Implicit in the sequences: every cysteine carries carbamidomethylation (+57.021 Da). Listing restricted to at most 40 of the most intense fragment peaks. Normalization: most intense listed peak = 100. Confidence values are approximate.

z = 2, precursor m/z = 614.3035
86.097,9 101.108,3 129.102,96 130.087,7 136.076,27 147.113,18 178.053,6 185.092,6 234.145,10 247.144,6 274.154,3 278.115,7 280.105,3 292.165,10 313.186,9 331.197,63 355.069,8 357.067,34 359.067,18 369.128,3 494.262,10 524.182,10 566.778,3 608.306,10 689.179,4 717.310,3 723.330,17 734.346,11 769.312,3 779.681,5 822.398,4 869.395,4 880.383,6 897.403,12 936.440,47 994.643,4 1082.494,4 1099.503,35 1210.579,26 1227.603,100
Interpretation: KYNVDNYPSK (0.99)
Mods: none
Molecular formula: C55H82N14O18
Calculated mass: 1226.5932 Da
Mass error: -0.6 ppm
Matched intensity: 77%
Backbone bonds with an ion: 9 of 9
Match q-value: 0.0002
Neutral mass: 1226.592 Da
Assignments: 101.108: a1 | 129.102: y1-H2O | 130.087: y1-NH3 | 136.076: immonium Y | 147.113: y1 | 185.092: PS internal | 234.145: y2 | 274.154: b2-H2O | 278.115: YN internal | 292.165: b2 | 313.186: y3-H2O | 331.197: y3 | 494.262: y4 | 608.306: y5 | 723.330: y6 | 734.346: b6 | 822.398: y7 | 880.383: b7-NH3 | 897.403: b7 | 936.440: y8 | 1099.503: y9 | 1227.603: prec

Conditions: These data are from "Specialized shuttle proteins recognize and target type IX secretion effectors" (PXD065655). The sample was prepared from Flavobacterium johnsoniae. Experimental condition: strain: CJ1827 (streptomycin-resistant derivative of ATCC 17061); material: cell lysate; medium: Casitone Yeast Extract (CYE); extract: anti-GFP co-immunoprecipitation after DSSO cross-linking. Digestion protease: trypsin. Spectrometer: Q Exactive Plus. Charge deconvolution was applied to those fragments whose charge was readable.